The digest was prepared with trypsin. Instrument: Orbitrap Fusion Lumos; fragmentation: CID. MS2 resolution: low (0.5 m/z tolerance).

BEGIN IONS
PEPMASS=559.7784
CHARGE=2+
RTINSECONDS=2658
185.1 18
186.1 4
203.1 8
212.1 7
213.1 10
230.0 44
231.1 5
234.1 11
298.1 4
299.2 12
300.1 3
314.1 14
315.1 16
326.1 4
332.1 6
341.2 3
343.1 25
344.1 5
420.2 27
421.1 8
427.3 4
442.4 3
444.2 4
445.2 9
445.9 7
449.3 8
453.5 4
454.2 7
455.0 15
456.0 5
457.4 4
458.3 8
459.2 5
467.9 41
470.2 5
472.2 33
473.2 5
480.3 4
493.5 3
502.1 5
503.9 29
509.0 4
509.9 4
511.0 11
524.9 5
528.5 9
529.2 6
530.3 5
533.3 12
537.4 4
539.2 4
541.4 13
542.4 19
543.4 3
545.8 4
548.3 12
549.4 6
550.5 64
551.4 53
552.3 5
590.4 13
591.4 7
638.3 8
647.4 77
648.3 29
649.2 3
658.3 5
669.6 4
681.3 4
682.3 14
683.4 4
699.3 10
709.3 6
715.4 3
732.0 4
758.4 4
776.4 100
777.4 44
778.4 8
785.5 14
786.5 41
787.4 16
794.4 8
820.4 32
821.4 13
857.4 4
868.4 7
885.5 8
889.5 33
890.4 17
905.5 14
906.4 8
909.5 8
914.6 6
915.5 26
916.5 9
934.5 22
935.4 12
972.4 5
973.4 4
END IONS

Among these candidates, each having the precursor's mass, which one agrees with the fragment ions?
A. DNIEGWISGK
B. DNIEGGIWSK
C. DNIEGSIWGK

DNIEGGIWSK, listed as B. Tally of matched b and y ions: 13 for A, 16 for B and 12 for C.

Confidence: 0.99
Marked peaks: 212.1 b2-H2O+, 213.1 b2-NH3+, 230.0 b2+, 234.1 y2+, 315.1 a3+, 326.1 b3-NH3+, 343.1 b3+, 420.2 y3+, 421.1 y3+ 13C, 444.2 a4+, 445.2 y8++, 454.2 b4-H2O+, 472.2 b4+, 473.2 b4+ 13C, 529.2 b5+, 533.3 y4+, 550.5 precursor-H2O++, 590.4 y5+, 591.4 y5+ 13C, 647.4 y6+, 648.3 y6+ 13C, 681.3 b7-H2O+, 682.3 b7-NH3+, 683.4 b7-NH3+ 13C, 699.3 b7+, 758.4 y7-H2O+, 776.4 y7+, 777.4 y7+ 13C, 857.4 a8+, 868.4 b8-NH3+, 885.5 b8+, 889.5 y8+, 890.4 y8+ 13C, 972.4 b9+, 973.4 b9+ 13C